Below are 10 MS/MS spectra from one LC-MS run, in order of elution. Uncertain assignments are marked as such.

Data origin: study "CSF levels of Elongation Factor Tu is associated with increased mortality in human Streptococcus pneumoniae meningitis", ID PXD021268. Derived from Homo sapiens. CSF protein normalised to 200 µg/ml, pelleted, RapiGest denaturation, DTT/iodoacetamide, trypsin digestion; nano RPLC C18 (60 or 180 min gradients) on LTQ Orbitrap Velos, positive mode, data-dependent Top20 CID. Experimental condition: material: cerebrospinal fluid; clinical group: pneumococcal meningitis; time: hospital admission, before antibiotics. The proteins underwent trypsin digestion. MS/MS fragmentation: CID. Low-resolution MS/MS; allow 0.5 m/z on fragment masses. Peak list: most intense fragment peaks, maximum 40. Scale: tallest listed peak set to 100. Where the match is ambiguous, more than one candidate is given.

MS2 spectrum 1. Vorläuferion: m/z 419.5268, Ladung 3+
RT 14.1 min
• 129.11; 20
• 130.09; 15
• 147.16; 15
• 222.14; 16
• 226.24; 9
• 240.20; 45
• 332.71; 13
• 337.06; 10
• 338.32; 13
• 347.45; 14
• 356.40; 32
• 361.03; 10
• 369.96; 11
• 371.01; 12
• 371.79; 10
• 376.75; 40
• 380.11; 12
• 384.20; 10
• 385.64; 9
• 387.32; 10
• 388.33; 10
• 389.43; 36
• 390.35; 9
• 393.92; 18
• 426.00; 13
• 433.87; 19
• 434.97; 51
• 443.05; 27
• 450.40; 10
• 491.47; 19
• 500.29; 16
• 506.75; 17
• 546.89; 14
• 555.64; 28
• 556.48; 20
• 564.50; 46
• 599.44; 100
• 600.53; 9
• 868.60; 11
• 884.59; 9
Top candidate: EKVSKEEEEK, carrying a sodium ion in place of a proton (+21.982 Da) at an undetermined site, 90%
Annotation:
y1-H2O: 129.11
y1: 147.16
b2-H2O: 240.20
y9³⁺: 376.75
b8²⁺ or y8-H2O²⁺: 491.47
y8²⁺: 500.29
b9-H2O²⁺: 546.89
y9²⁺: 564.50

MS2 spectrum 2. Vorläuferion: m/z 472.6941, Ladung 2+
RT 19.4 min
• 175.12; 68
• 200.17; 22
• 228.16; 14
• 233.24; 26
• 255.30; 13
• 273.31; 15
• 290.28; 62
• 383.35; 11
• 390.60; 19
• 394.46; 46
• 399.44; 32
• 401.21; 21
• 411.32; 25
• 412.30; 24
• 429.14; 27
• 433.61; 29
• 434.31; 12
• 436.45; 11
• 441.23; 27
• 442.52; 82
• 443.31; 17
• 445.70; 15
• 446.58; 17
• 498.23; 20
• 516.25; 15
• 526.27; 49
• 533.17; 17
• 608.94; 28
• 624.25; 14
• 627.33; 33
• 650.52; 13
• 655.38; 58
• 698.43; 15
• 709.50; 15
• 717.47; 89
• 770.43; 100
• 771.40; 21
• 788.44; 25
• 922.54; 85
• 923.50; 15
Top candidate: FLENEDR with a sodium ion in place of a proton (+21.982 Da); the site is not settled, 90%
Annotation:
y1: 175.12
a2: 233.24
y2-NH3: 273.31
y2: 290.28
y6²⁺: 399.44
y3-H2O: 401.21
b3: 412.30
b4: 526.27
b5: 655.38
b6: 770.43
b6 iso1: 771.40

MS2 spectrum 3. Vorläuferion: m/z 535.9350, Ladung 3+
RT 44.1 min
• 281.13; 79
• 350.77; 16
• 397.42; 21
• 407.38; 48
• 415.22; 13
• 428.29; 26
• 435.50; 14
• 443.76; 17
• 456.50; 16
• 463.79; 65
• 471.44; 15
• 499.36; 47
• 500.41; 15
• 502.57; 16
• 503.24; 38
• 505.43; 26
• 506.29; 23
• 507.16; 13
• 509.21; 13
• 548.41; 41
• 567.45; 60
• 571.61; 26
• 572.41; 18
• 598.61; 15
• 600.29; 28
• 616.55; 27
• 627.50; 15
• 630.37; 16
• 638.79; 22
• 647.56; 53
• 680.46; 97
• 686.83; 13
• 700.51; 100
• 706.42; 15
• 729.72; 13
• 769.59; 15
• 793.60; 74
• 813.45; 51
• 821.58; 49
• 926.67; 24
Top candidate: (+57.02)-RQDNEILIFWSK, 60%; or RQDNE(+57.02)ILIFWSK, 5%; or RQD(+57.02)NEILIFWSK, 5%
The peaks do not settle the modification site.
Annotation (first sequence):
b5²⁺: 350.77
y6²⁺: 397.42
b6²⁺: 407.38
b7²⁺: 463.79
y4: 567.45
y5: 680.46
b5: 700.51
y6: 793.60
b6: 813.45
b7: 926.67

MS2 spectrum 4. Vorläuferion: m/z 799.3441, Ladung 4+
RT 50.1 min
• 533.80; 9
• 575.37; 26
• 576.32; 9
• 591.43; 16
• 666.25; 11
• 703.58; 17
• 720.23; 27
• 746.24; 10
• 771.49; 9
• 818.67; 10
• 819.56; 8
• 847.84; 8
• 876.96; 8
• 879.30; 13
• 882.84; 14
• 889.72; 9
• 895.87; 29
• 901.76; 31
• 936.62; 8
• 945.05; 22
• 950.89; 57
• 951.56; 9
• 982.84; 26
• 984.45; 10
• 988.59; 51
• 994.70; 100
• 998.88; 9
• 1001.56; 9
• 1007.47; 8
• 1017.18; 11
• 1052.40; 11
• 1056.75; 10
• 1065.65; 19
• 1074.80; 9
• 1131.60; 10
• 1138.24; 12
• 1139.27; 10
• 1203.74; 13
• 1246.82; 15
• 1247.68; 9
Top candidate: TLMFGSYLDDEKNWGLSFYADKPETTK, carrying a calcium ion in place of two protons (+37.947 Da) at an undetermined site, 90%
Annotation:
y5: 575.37
y5 iso1: 576.32
y6: 703.58
b12²⁺ or y13-H2O²⁺: 720.23
y7: 818.67
y15²⁺: 879.30
y22³⁺: 882.84
y8 or b15-H2O²⁺: 889.72
y23³⁺: 901.76
y24³⁺: 950.89
b17²⁺ or y17-H2O²⁺: 998.88
y17²⁺: 1007.47
b26³⁺: 1017.18
b21²⁺: 1246.82

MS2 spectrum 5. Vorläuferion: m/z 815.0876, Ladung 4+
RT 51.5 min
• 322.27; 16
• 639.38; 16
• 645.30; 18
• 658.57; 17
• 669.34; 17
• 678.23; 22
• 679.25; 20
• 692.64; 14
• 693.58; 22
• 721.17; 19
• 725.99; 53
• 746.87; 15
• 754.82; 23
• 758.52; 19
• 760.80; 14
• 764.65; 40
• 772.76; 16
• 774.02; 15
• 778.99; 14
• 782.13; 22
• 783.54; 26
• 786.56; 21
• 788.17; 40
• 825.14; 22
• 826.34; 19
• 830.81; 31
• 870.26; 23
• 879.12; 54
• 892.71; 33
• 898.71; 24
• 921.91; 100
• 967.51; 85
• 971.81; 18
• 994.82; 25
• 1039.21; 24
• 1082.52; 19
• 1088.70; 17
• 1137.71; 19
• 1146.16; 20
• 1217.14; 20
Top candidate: unknown

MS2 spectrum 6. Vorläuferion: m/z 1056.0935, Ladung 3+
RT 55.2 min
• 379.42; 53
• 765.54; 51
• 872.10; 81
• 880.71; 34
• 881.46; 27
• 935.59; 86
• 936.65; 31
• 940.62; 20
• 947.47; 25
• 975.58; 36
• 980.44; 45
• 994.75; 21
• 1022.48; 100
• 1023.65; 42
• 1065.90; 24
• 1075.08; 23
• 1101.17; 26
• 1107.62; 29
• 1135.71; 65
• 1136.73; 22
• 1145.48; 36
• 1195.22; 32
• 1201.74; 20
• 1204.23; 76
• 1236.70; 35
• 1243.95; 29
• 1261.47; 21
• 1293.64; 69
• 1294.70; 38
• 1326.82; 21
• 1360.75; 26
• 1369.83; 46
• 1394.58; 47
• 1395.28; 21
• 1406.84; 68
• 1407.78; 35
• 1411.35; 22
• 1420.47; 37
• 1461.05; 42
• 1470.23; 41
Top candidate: EVVTSEDGSDC(+57.02)PEAMDLGTLSGIGTLDGFR + a calcium ion in place of two protons (+37.947 Da) (site open), 40%
Annotation:
y3: 379.42
y7: 765.54
b16-H2O²⁺: 872.10
b16²⁺: 880.71
y9: 935.59
y9 iso1: 936.65
y19²⁺: 975.58
y10: 1022.48
y10 iso1: 1023.65
b21-H2O²⁺: 1107.62
y11: 1135.71
y11 iso1: 1136.73
b23²⁺: 1201.74
y23²⁺: 1204.23
y12: 1236.70
y24²⁺: 1261.47
y13: 1293.64
y13 iso1: 1294.70
y26-H2O²⁺: 1360.75
y26²⁺: 1369.83
b27²⁺: 1394.58
y14: 1406.84
y14 iso1: 1407.78
y27-H2O²⁺: 1411.35
y27²⁺: 1420.47

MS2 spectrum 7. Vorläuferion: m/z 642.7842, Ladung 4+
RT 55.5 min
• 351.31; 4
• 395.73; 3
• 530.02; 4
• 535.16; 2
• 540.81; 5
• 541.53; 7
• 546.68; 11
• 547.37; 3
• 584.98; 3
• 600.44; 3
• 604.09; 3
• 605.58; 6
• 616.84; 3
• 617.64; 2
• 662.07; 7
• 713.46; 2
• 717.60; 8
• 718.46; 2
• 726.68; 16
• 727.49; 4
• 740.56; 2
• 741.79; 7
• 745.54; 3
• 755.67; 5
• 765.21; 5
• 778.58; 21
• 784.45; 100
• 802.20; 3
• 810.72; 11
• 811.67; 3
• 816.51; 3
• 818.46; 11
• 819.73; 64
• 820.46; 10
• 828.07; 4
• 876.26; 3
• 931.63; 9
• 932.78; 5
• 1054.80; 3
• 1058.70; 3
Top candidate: unassigned

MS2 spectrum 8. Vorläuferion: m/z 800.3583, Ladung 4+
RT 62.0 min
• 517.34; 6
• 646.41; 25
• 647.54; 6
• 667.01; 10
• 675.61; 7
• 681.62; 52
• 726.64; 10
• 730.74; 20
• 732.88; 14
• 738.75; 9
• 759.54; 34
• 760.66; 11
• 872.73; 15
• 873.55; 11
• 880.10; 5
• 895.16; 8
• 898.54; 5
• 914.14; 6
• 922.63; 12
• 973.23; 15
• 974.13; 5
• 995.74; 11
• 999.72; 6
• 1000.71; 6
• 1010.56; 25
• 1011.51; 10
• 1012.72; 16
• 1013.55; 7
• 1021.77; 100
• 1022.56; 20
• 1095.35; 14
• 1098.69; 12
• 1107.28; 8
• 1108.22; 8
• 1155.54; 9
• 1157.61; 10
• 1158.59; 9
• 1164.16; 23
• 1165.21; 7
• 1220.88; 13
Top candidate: DVDKEFYLFPTVFDENESLLLEDNIR with a potassium ion in place of a proton (+37.956 Da); the site is not settled, 40%
Annotation:
y4: 517.34
y5: 646.41
y5 iso1: 647.54
y6: 759.54
y6 iso1: 760.66
y7 or y14²⁺: 872.73
y15²⁺: 922.63
y16²⁺: 973.23
y24³⁺: 995.74
b16²⁺: 999.72
b8: 1010.56
b8 iso1: 1011.51
y17-H2O²⁺: 1012.72
y17²⁺: 1021.77
y18²⁺: 1095.35
b18-H2O²⁺: 1098.69
b9: 1157.61
b9 iso1: 1158.59
b19²⁺: 1164.16
b20²⁺: 1220.88

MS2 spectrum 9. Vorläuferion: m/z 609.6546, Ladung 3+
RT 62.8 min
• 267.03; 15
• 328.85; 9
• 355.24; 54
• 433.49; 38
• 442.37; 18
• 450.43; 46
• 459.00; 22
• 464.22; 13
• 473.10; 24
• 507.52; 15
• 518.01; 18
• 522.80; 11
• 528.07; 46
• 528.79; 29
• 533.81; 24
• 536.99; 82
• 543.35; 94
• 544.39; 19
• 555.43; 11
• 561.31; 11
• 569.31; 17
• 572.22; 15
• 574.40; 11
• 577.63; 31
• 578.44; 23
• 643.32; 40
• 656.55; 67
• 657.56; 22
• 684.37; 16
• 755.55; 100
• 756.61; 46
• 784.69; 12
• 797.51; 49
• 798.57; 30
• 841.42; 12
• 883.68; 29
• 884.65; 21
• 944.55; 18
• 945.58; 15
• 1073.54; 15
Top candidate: DFH(+57.02)INLFQVLPWLK, 35%; or (+57.02)-DFHINLFQVLPWLK, 25%; or D(+57.02)FHINLFQVLPWLK, 10%
The peaks do not settle the modification site.
Annotation (first sequence):
y5²⁺: 328.85
y7²⁺: 442.37
b7²⁺: 473.10
b8-H2O²⁺: 528.07
b8²⁺: 536.99
y4: 543.35
y4 iso1: 544.39
b9-H2O²⁺: 577.63
b10²⁺: 643.32
y5: 656.55
y5 iso1: 657.56
b5: 684.37
y6: 755.55
y6 iso1: 756.61
b12²⁺: 784.69
b6: 797.51
b6 iso1: 798.57
b13²⁺: 841.42
y7: 883.68
b7: 944.55

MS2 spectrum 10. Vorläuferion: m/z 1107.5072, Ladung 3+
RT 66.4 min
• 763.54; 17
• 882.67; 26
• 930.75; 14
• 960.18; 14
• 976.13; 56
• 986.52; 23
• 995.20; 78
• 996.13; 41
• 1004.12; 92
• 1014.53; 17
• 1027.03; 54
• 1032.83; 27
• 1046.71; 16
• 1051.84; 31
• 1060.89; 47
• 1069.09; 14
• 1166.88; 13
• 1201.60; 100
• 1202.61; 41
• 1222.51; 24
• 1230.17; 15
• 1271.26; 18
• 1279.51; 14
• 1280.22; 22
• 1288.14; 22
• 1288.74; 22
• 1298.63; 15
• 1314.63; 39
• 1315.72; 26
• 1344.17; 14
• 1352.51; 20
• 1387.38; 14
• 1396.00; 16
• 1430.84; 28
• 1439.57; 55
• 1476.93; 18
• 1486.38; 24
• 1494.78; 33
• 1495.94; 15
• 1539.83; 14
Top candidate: QDSLSSQNQLGVLPLSWDIPELVNMGQWK with a calcium ion in place of two protons (+37.947 Da) (unlocalised), 40%
Annotation:
y6: 763.54
y16²⁺: 976.13
b18-H2O²⁺: 995.20
b18²⁺: 1004.12
y17²⁺: 1032.83
b19-H2O²⁺: 1051.84
b19²⁺: 1060.89
y10: 1201.60
y10 iso1: 1202.61
b22²⁺: 1230.17
y22²⁺: 1288.14
y11: 1314.63
y11 iso1: 1315.72
y23²⁺: 1352.51
y24²⁺: 1396.00
y25²⁺: 1439.57
b27²⁺: 1494.78